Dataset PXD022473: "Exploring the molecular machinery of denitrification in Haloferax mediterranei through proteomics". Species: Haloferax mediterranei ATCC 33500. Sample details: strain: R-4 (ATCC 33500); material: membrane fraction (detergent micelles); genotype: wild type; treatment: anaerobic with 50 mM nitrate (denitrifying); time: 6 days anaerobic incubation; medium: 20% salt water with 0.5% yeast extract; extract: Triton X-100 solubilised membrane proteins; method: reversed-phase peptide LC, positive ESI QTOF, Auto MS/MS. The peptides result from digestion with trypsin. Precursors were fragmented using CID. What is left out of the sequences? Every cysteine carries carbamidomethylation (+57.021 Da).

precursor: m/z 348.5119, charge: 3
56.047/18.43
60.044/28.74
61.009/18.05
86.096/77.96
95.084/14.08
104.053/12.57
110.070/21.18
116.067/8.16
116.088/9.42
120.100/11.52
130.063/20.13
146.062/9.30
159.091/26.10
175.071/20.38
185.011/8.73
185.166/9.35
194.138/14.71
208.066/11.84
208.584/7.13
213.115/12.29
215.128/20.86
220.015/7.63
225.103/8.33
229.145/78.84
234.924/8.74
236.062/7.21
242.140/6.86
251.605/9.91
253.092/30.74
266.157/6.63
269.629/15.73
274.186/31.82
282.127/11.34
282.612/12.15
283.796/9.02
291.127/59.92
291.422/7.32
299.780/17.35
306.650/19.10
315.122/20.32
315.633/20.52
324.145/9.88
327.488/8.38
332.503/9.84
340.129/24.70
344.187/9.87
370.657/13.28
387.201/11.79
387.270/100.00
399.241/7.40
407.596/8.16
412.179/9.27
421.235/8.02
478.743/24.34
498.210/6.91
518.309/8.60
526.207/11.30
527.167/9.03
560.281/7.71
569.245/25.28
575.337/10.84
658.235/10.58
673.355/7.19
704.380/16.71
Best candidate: SDHWMLVR, 90%
Mods: none | Molecular formula: C46H70N14O12S | Theoretical neutral mass: 1042.5018 Da | Error: +11.5 ppm | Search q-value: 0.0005
Peak labels:
60.044 a1
86.096 immonium L/I
104.053 immonium M
110.070 immonium H
159.091 immonium W
175.071 a2
194.138 y3 2+
274.186 y2
340.129 b3
344.187 y5-NH3 2+
387.270 y3
421.235 y6 2+
478.743 y7 2+
498.210 a4
518.309 y4
526.207 b4
704.380 y5